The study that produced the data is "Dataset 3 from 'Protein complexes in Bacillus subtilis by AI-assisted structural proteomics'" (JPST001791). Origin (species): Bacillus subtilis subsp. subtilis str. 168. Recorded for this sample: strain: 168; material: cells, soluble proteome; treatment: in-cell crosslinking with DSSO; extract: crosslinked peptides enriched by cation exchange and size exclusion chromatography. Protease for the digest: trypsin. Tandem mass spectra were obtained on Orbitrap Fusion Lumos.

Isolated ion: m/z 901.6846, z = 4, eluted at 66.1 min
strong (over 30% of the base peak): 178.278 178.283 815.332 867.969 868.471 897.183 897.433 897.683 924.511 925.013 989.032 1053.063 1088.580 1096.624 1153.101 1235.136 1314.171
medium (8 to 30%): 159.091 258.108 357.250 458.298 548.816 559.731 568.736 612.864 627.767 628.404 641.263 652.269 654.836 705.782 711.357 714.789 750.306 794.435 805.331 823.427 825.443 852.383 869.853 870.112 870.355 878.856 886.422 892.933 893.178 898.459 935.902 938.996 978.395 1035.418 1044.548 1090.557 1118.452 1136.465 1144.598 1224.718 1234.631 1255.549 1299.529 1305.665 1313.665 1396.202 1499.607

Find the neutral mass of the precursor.
The value is 3602.709 Da, the product of (m/z − 1.00728) and 4.

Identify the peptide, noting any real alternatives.
DHAGVGDYYGTYEAQELFDTFKPEELGITPLK
Assignment confidence: secure
Competing matches: none

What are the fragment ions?
y3 357.250 | y4 458.298 | y6 628.404 | y10 1096.624 | y10 2+ 548.816 | y11 1224.718 | y11 2+ 612.864 | y14 2+ 794.435 | y15 2+ 867.969 | y16 2+ 924.511 | y17 2+ 989.032 | y18 2+ 1053.063 | y19 2+ 1088.580 | y20 2+ 1153.101 | y21 2+ 1234.631 | y21 3+ 823.427 | y23 2+ 1313.665 | b7 652.269 | b8 815.332 | b9 978.395 | b10 1035.418 | b11 1136.465 | b11 2+ 568.736 | b12 1299.529 | b13 2+ 714.789 | b14 1499.607 | b14 2+ 750.306 | b16 2+ 878.856 | y18-NH3 2+ 1044.548 | y20-NH3 2+ 1144.598 | b11-H2O 1118.452 | b11-H2O 2+ 559.731 | b12-H2O 2+ 641.263 | b13-H2O 2+ 705.782 | b15-H2O 2+ 805.331 | b16-H2O 2+ 869.853 | parent-H2O 4+ 897.183 | parent-NH3 4+ 897.433 | internal QE 258.108 | y15 2+ 13C 868.471 | b16-H2O 2+ 13C 870.355 | parent-NH3 4+ 13C 897.683 | y16 2+ 13C 925.013 | y21 2+ 13C 1235.136 | y23 2+ 13C 1314.171

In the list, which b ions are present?
b7, b8, b9, b10, b11, b12, b13, b14 and b16.